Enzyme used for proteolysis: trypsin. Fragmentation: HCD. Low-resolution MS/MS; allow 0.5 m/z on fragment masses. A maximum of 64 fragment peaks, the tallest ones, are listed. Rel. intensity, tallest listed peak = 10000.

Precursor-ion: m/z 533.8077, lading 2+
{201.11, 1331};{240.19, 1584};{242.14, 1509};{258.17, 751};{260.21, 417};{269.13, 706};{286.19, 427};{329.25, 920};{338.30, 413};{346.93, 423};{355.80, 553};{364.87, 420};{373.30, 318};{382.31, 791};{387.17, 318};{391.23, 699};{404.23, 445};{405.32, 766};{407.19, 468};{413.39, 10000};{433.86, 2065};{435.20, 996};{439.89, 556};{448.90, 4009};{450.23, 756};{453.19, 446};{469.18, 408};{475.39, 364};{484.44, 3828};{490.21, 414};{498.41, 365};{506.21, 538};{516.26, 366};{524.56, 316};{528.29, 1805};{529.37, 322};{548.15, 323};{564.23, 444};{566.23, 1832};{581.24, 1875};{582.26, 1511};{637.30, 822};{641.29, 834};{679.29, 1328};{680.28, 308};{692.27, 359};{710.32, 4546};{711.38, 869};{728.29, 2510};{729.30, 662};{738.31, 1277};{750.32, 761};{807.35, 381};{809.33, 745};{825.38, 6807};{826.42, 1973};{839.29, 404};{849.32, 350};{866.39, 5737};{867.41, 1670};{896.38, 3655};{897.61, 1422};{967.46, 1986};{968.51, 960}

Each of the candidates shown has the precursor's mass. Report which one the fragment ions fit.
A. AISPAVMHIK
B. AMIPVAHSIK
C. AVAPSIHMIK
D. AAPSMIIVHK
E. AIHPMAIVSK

Answer: C, AVAPSIHMIK. Matching the b and y ions to the spectrum gives 6 for A, 7 for B, 15 for C, 2 for D and 2 for E.

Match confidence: 0.99
Explained peaks:
242.14 → b3 or y2-H2O
260.21 → y2
391.23 → y3
413.39 → y7++
448.90 → y8++
498.41 → y9++
528.29 → y4
529.37 → y4 M+1
641.29 → y5
728.29 → y6
729.30 → y6 M+1
825.38 → y7
826.42 → y7 M+1
896.38 → y8